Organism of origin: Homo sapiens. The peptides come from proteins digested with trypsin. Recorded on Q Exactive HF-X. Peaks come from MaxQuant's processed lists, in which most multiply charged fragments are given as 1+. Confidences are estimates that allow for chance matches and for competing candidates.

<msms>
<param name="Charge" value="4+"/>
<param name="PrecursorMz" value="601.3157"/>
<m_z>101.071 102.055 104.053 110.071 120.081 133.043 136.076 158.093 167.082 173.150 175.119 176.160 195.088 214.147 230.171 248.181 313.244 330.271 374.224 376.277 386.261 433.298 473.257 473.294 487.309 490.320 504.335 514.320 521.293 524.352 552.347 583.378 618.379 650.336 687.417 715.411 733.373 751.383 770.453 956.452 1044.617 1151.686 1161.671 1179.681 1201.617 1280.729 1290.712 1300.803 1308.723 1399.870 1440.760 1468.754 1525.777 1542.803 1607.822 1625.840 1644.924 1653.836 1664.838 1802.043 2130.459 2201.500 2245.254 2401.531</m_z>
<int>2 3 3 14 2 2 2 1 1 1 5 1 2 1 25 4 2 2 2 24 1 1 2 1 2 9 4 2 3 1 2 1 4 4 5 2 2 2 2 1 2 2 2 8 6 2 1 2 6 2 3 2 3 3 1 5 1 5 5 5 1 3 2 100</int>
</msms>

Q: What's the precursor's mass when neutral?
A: Taking the proton mass 1.00728 off the m/z and then multiplying by 4 gives 2401.234 Da.

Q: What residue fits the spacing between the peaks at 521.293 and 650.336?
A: It works out to 129.043, which fits glutamate (E) (residue mass 129.043).

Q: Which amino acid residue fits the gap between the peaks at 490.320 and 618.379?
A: For a gap of 128.059, the match is glutamine (Q), with residue mass 128.059.

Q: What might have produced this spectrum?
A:
#1 [TMT6plex]-GSFETAK[TMT6plex]EC[Carbamidomethyl]GQMQNK[TMT6plex]	99%

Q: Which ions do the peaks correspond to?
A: 101.071 imm. Q, 102.055 imm. E, 104.053 imm. M, 120.081 imm. F, 133.043 imm. C(cam), 230.171 cleaved tag, 374.224 b(2), 376.277 y(1), 473.294 y(2)-NH3, 490.320 y(2), 521.293 b(3), 618.379 y(3), 650.336 b(4), 733.373 b(5)-H2O, 751.383 b(5), 1151.686 a(7), 1161.671 b(7)-H2O, 1179.681 b(7), 1280.729 a(8), 1290.712 b(8)-H2O, 1308.723 b(8), 1440.760 a(9), 1468.754 b(9), 1525.777 b(10), 1625.840 a(11), 1653.836 b(11)

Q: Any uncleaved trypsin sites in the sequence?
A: It contains 1, located after K7.

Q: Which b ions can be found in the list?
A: b2, b3, b4, b5, b7, b8, b9, b10 and b11.